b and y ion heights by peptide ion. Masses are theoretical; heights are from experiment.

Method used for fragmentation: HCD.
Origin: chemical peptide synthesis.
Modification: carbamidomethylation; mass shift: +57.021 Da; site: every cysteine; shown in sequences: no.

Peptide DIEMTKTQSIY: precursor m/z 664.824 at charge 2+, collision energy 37
182.0812 83 y1
229.1183 100 b2
295.1652 13 y2
358.1609 70 b3
410.1995 5 b7^2+
474.2288 2 b8^2+
489.2014 11 b4
510.2558 4 y4
574.2868 2 b10^2+
590.2490 9 b5
611.3035 2 y5
718.3440 3 b6
739.3985 8 y6
819.3917 9 b7
840.4462 7 y7
947.4503 2 b8
971.4866 3 y8
1034.4823 6 b9
1100.5293 2 y9

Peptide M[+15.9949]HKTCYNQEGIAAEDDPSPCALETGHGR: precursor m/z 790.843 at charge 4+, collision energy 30
175.1190 5 y1
232.1404 11 y2
285.1016 9 b2
369.1993 6 y3
426.2208 12 y4
476.1942 5 b7^2+
500.7351 4 y9^2+
514.2442 4 b4
527.2685 26 y5
540.2235 12 b8^2+
549.2615 100 y10^2+
592.7775 8 y11^2+
604.7448 20 b9^2+
633.2555 42 b10^2+
641.3038 84 y12^2+
656.3110 28 y6
674.2749 5 b5
689.7975 31 b11^2+
698.8173 18 y13^2+
725.3161 25 b12^2+
756.3308 9 y14^2+
760.8347 10 b13^2+
769.3951 24 y7
820.8521 22 y15^2+
825.3560 6 b14^2+
837.3382 5 b6
840.4323 21 y8
856.3707 42 y16^2+
882.8694 11 b15^2+
891.8892 47 y17^2+
931.3914 5 b25^3+
940.3829 24 b16^2+
948.4313 8 y18^2+
951.3812 7 b7
976.9420 18 y19^2+
1000.4629 13 y9
1032.4253 9 b18^2+
1041.4633 6 y20^2+
1097.5156 56 y10
1184.5477 11 y11
1281.6005 24 y12

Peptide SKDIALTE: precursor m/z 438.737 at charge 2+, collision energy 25
148.0604 73 y1
216.1343 9 b2
249.1081 100 y2
258.1448 1 b5^2+
314.6869 1 b6^2+
331.1612 11 b3
362.1922 4 y3
365.2107 7 b7^2+
433.2293 3 y4
444.2453 18 b4
515.2824 30 b5
628.3665 50 b6
729.4141 17 b7
789.4352 1 y7

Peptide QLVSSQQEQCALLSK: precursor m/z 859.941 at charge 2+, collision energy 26
147.1128 14 y1
234.1448 63 y2
242.1499 71 b2
341.2183 63 b3
347.2289 57 y3
428.2504 8 b4
460.3130 23 y4
515.2824 5 b5
531.3501 15 y5
602.8032 6 y10^2+
643.3409 6 b6
646.3192 11 y11^2+
689.8352 12 y12^2+
691.3807 24 y6
739.3694 20 y13^2+
771.3995 4 b7
795.9114 4 y14^2+
819.4393 26 y7
900.4421 5 b8
948.4819 43 y8
1028.5007 4 b9
1076.5405 49 y9
1204.5990 25 y10
1259.5685 5 b11
1291.6311 43 y11
1372.6526 8 b12
1378.6631 100 y12
1477.7316 51 y13
1485.7366 3 b13

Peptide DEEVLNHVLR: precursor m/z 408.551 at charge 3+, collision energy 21
175.1190 3 y1
245.0768 35 b2
262.6688 5 y4^2+
288.2030 5 y2
319.6903 15 y5^2+
374.1194 9 b3
376.2323 46 y6^2+
387.2714 6 y3
419.1905 1 b7^2+
425.7665 51 y7^2+
473.1878 2 b4
490.2878 100 y8^2+
524.3303 7 y4
554.8091 5 y9^2+
638.3733 10 y5
751.4573 8 y6
850.5258 1 y7

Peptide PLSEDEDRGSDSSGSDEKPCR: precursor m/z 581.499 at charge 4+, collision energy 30
175.1190 1 y1
211.1441 13 b2
216.6048 1 y3^2+
280.6523 3 y4^2+
298.1761 2 b3
345.1736 9 y5^2+
402.6871 1 y6^2+
427.2187 1 b4
432.2024 15 y3
446.2031 1 y7^2+
474.7138 2 y8^2+
513.2269 2 y14^3+
518.2299 1 y9^2+
542.2457 2 b5
551.5692 7 y15^3+
560.2973 2 y4
561.7458 5 y10^2+
594.5834 6 y16^3+
601.2520 2 b11^2+
619.2593 1 y11^2+
632.9257 5 y17^3+
644.7680 1 b12^2+
671.2883 1 b6
675.9399 5 y18^3+
689.3399 1 y5
691.2861 2 y13^2+
704.9506 100 y19^3+
742.6452 29 y20^3+
760.3108 1 b15^2+
769.3366 1 y14^2+
786.3152 1 b7
804.3669 1 y6
817.8243 7 b16^2+
882.3456 2 b17^2+
891.3714 1 y16^2+
891.3989 1 y7
948.4203 1 y8
948.8849 1 y17^2+
1013.4061 1 y18^2+
1056.9221 1 y19^2+

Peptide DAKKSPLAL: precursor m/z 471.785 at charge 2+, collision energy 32
132.1019 100 y1
203.1390 63 y2
314.1767 16 b6^2+
370.7187 22 b7^2+
406.2372 20 b8^2+
414.2711 17 y8^2+
443.2613 19 b4
530.2933 26 b5
740.4301 22 b7

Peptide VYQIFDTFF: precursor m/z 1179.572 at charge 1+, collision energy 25
263.1390 12 b2
313.1547 8 y2
391.1976 100 b3
504.2816 36 b4
651.3501 19 b5
676.2977 7 y5
766.3770 14 b6
789.3818 5 y6
867.4247 43 b7
1014.4931 35 b8

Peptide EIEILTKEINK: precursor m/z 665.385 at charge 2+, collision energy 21
147.1128 28 y1
243.1339 38 b2
261.1557 37 y2
372.1765 78 b3
374.2398 28 y3
479.8002 11 y8^2+
485.2606 36 b4
503.2824 33 y4
535.3106 8 b9^2+
544.3215 83 y9^2+
598.3447 24 b5
600.8635 32 y10^2+
631.3774 24 y5
699.3923 11 b6
732.4250 74 y6
827.4873 11 b7
845.5091 100 y7
956.5299 21 b8
958.5931 50 y8
1069.6140 39 b9
1087.6357 51 y9

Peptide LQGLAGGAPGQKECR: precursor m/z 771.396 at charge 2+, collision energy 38
175.1190 17 y1
242.1499 57 b2
299.1714 86 b3
335.1496 27 y2
412.2554 3 b4
437.7136 22 y7^2+
464.1922 7 y3
473.2322 2 y8^2+
530.2537 3 y10^2+
565.7722 7 y11^2+
592.2872 7 y4
650.8250 3 y13^2+
777.3672 9 y6
874.4200 100 y7
945.4571 11 y8
1002.4785 24 y9
1059.5000 83 y10
1130.5371 76 y11
1243.6212 9 y12
1300.6427 48 y13

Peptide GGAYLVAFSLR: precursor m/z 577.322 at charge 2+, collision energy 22
115.0502 1 b2
175.1190 4 y1
186.0873 10 b3
288.2030 6 y2
346.7081 1 y6^2+
349.1506 27 b4
375.2350 19 y3
403.2502 2 y7^2+
462.2347 49 b5
484.7818 13 y8^2+
520.3004 2 y9^2+
522.3035 40 y4
548.8111 1 y10^2+
561.3031 36 b6
593.3406 95 y5
632.3402 15 b7
692.4090 100 y6
779.4086 5 b8
805.4930 46 y7
866.4407 2 b9
968.5564 7 y8
979.5247 1 b10

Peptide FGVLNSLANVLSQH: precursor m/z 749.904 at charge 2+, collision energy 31
156.0768 36 y1
205.0972 44 b2
284.1353 8 y2
304.1656 100 b3
371.1674 63 y3
417.2496 11 b4
441.2456 1 y8^2+
484.2514 45 y4
531.2925 8 b5
541.7831 1 y10^2+
598.3251 5 y11^2+
618.3246 5 b6
647.8593 1 y12^2+
676.3701 1 y13^2+
697.3628 36 y6
731.4086 2 b7
768.3999 65 y7
802.4457 2 b8
881.4839 35 y8
916.4887 2 b9
968.5160 42 y9
1015.5571 5 b10
1082.5588 59 y10
1128.6411 2 b11
1195.6429 24 y11
1294.7114 1 y12
1351.7328 1 y13

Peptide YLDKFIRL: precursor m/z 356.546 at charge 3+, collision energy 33
132.1019 1 y1
274.6814 1 y4^2+
277.1547 1 b2
288.2030 38 y2
338.7289 13 y5^2+
396.2423 17 y6^2+
401.2871 50 y3
452.7844 4 y7^2+
548.3555 100 y4
676.4504 28 y5
791.4774 24 y6